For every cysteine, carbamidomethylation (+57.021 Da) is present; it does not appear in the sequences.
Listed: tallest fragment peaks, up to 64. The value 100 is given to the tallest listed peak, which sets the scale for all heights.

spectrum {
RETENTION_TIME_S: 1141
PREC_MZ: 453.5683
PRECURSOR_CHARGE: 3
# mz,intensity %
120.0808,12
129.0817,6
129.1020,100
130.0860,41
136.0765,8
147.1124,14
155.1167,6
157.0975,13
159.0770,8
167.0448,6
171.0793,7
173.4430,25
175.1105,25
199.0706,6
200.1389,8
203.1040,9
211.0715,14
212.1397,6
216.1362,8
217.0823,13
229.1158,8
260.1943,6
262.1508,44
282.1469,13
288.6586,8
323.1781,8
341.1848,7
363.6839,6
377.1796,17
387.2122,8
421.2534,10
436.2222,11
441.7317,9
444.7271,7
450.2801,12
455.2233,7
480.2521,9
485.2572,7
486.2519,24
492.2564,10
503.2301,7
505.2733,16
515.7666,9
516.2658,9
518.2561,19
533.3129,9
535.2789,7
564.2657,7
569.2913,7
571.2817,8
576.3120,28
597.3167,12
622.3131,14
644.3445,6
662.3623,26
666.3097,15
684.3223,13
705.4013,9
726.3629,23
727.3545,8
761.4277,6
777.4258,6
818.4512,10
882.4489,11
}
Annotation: y2+ = 262.1508, y3+ = 377.1796, y4+ = 505.2733, y5+ = 576.3120, y5++ = 288.6586, b3+ = 341.1848, b5+ = 569.2913, b6+ = 684.3223, b6-H2O+ = 666.3097
Call: (+26.02)-EGKLDDVAKDSR - 75%; none of these - 25%

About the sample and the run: Source species: Fusobacterium nucleatum subsp. nucleatum ATCC 23726. The sample: strain: ATCC 23726. Enzymatic digestion was performed using trypsin. Instrument used: Orbitrap Fusion. Fragmentation used: HCD.